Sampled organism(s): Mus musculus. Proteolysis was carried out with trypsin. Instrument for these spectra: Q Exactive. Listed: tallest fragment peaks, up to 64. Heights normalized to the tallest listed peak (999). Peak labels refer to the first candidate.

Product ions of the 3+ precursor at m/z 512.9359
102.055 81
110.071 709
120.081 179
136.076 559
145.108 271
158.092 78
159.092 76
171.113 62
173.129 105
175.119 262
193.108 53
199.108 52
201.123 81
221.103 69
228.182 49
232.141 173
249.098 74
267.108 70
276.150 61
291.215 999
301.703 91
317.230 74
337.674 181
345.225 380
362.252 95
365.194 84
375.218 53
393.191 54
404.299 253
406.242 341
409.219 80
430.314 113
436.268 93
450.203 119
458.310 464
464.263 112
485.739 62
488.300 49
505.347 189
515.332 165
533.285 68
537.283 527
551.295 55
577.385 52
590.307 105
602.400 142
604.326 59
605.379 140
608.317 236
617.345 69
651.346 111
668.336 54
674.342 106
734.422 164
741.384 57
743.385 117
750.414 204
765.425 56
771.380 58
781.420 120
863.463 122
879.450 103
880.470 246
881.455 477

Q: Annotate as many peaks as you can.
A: 102.055 -> immonium E, 110.071 -> immonium H, 120.081 -> immonium F, 145.108 -> cleaved tag, 232.141 -> b1, 249.098 -> internal-EH-H2O, 267.108 -> internal-EH, 291.215 -> y1, 317.230 -> a2, 337.674 -> y4²⁺, 345.225 -> b2, 393.191 -> y5-H2O²⁺, 406.242 -> y2, 430.314 -> a3, 458.310 -> b3, 537.283 -> y3, 577.385 -> a4, 605.379 -> b4, 674.342 -> y4, 734.422 -> b5, 863.463 -> b6

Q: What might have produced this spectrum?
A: [iTRAQ4plex]-SIIFEEHMDK[iTRAQ4plex] (0.99)

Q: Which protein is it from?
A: 3-hydroxyisobutyryl-CoA hydrolase, mitochondrial (Hibch, Q8QZS1), residues 257 to 266.

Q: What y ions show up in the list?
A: y1, y2, y3 and y4.

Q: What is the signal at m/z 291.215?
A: The ion observed at m/z 291.215 is y1. It represents the last residue (K), charge 1+.

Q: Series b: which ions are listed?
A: b1, b2, b3, b4, b5 and b6.